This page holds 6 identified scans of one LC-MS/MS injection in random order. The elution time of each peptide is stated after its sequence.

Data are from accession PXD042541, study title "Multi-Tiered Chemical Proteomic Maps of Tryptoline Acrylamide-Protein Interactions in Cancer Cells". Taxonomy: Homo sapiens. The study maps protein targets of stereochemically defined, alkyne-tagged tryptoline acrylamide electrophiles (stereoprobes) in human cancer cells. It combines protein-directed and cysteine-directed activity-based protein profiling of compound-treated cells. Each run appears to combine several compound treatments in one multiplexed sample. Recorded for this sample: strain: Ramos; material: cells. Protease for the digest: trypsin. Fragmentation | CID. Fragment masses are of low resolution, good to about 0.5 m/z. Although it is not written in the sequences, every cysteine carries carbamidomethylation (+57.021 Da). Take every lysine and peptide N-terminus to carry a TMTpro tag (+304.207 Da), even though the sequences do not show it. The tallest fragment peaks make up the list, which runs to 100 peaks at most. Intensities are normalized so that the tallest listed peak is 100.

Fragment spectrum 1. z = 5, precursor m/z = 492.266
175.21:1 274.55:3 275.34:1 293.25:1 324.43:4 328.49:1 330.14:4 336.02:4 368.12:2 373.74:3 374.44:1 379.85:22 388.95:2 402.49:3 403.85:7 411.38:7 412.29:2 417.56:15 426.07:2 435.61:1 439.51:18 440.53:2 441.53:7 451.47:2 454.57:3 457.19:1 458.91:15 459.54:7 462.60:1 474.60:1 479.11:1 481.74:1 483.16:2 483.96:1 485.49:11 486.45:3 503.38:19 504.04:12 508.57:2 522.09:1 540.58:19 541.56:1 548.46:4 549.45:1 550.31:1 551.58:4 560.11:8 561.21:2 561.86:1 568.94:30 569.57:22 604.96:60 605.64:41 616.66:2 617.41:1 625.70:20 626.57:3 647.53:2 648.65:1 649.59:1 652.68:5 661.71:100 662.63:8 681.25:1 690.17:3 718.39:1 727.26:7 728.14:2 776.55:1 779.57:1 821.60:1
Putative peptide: RQDVLYELMQTEVHHVR
Conf.: 99%
Matched peaks: y5(2+) (324.43), y3 (411.38), y3 iso1 (412.29), y10(3+) (417.56), y7(2+) (439.51), b5(2+) (458.91), y8(2+) (503.38), b6(2+) (540.58), y4 (548.46), y4 iso1 (549.45), y9(2+) (568.94), b7(2+) (604.96), y10(2+) (625.70), b8(2+) (661.71)
Eluted at 63.9 min

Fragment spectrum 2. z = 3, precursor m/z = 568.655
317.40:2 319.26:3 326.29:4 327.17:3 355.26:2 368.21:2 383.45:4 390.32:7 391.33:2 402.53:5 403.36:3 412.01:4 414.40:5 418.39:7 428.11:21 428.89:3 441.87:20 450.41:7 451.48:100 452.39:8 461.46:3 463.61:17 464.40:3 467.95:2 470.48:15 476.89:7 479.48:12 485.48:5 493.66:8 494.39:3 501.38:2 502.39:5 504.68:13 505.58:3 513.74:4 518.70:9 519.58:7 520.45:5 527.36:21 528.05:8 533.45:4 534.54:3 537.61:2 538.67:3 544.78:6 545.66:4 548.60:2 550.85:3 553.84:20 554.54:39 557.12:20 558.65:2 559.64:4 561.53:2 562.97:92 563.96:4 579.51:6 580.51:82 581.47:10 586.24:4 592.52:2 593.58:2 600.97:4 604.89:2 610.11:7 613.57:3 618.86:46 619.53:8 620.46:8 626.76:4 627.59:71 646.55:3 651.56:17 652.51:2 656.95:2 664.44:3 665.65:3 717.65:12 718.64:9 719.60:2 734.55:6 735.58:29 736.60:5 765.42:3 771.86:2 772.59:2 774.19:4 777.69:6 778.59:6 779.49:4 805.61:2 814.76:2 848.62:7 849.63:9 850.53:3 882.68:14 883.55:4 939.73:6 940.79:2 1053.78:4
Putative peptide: LTTDFGNAEK
Conf.: 99%
Matched peaks: b1 (418.39), b5(2+) (441.87), y1 (451.48), y1 iso1 (452.39), b6(2+) (470.48), b7-H2O(2+) (518.70), b7(2+) (527.36), b8-H2O(2+) (553.84), y2 (580.51), y2 iso1 (581.47), a3 (592.52), b9(2+) (627.59), y3 (651.56), y3 iso1 (652.51), b4 (735.58), b4 iso1 (736.60), b5 (882.68), b5 iso1 (883.55), b6 (939.73), b6 iso1 (940.79), b7 (1053.78)
Eluted at 53.4 min

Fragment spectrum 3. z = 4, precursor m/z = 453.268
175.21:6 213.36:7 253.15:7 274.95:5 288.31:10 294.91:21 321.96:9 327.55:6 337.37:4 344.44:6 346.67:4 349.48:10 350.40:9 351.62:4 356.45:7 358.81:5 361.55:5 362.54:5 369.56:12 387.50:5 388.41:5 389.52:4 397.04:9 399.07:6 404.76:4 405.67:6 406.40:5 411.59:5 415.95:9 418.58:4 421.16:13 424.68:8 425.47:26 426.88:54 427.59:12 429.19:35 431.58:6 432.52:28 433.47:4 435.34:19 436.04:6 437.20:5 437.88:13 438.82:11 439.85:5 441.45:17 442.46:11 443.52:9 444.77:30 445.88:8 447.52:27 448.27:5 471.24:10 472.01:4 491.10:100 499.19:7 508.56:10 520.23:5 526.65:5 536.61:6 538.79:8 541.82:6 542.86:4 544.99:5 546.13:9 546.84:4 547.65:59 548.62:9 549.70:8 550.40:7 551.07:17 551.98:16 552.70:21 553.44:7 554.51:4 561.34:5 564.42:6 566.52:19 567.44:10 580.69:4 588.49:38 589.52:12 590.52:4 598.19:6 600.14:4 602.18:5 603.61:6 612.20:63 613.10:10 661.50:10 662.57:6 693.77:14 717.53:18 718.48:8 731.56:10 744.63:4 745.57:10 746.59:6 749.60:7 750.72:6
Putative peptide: KDQLEYHIR
Conf.: 99%
Matched peaks: y1 (175.21), y2 (288.31), y4(2+) (294.91), b1(2+) (369.56), y6(2+) (415.95), y3 (425.47), b2(2+) (426.88), b3(2+) (491.10), b4(2+) (547.65), y4 (588.49), y4 iso1 (589.52), b5(2+) (612.20), b6(2+) (693.77), y5 (717.53), y5 iso1 (718.48)
Eluted at 20.6 min

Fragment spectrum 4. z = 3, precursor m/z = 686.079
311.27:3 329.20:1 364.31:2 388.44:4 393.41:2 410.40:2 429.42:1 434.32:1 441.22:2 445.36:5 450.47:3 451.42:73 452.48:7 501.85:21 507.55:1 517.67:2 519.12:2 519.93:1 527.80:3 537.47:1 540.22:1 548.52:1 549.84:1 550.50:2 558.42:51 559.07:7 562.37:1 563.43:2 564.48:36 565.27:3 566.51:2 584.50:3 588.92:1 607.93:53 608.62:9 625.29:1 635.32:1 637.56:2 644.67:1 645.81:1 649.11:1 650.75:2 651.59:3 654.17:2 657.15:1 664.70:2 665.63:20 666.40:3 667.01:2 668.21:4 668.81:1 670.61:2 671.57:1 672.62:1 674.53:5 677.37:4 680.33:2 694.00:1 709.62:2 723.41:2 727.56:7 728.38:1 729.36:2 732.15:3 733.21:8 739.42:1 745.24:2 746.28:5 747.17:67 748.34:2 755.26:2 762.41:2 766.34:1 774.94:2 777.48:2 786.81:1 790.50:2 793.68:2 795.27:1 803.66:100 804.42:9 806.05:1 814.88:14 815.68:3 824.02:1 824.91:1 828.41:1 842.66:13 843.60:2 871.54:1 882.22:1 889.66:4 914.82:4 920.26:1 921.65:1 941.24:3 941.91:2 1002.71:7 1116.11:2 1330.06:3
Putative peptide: EDLQVLIVDYLK
Conf.: 99%
Matched peaks: y1 (451.42), y1 iso1 (452.48), b6(2+) (501.85), y6(2+) (527.80), b7(2+) (558.42), y2 (564.48), y7(2+) (584.50), b8(2+) (607.93), b9(2+) (665.63), y3 (727.56), y3 iso1 (728.38), b10(2+) (747.17), b11(2+) (803.66), y4 (842.66), y4 iso1 (843.60), b5 (889.66), b6 (1002.71)
Eluted at 161.4 min

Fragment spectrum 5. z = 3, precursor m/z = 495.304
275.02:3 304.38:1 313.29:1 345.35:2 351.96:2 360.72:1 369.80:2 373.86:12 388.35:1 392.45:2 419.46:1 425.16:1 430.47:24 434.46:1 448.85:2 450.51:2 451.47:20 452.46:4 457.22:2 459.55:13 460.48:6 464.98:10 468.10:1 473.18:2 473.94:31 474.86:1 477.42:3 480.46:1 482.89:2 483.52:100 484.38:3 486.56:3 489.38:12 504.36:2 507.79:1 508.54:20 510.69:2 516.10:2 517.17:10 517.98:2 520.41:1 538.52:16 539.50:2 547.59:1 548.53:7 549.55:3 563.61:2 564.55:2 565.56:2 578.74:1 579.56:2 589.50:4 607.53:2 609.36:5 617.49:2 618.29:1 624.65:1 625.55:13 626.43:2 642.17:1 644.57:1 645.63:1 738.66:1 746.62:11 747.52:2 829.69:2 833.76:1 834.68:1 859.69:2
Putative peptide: AQLELSSK
Conf.: 98%
Matched peaks: y4(2+) (369.80), b4(2+) (373.86), b5(2+) (430.47), y1 (451.47), y1 iso1 (452.46), b6-H2O(2+) (464.98), b6(2+) (473.94), prec-H2O(3+) (489.38), b7-H2O(2+) (508.54), y2 (538.52), y2 iso1 (539.50), a3 (589.50), y3 (625.55), y3 iso1 (626.43), b4 (746.62), b4 iso1 (747.52)
Eluted at 39.9 min

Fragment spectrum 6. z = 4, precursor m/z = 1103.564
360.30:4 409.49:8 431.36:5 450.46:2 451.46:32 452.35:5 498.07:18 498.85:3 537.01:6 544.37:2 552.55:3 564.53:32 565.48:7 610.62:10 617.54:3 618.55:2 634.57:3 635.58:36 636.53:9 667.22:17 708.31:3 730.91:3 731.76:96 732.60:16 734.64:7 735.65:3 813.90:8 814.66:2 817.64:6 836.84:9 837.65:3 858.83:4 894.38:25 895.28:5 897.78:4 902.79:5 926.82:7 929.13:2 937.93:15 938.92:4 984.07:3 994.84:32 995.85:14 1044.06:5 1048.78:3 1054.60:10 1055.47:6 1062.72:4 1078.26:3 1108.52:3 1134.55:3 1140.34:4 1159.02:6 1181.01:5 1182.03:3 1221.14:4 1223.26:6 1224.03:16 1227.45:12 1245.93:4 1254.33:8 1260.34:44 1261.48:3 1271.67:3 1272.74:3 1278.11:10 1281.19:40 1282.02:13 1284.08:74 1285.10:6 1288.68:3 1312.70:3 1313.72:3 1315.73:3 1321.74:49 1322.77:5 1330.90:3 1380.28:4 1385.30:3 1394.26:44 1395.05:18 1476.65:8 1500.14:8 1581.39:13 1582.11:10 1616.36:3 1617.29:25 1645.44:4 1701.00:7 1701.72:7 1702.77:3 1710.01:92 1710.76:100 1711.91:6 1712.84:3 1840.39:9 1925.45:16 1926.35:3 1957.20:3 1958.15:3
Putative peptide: RGWIPASFLEPLDSPDETEDPEPNYAGEPYVAIK
Conf.: 99%
Matched peaks: b4(2+) (409.49), y1 (451.46), y1 iso1 (452.35), y6(2+) (498.07), b7(2+) (537.01), y2 (564.53), y2 iso1 (565.48), b8(2+) (610.62), y3 (635.58), y3 iso1 (636.53), b9(2+) (667.22), b10(2+) (731.76), y4 (734.64), y4 iso1 (735.65), y12(2+) (813.90), b4 (817.64), b12(2+) (836.84), b13(2+) (894.38), y5 (897.78), b14(2+) (937.93), y6 (994.84), y6 iso1 (995.85), y16(2+) (1048.78), b7-H2O (1054.60), b7-H2O iso1 (1055.47), y19(2+) (1221.14), b19(2+) (1223.26), b26(2+) (1616.36)
Eluted at 151.5 min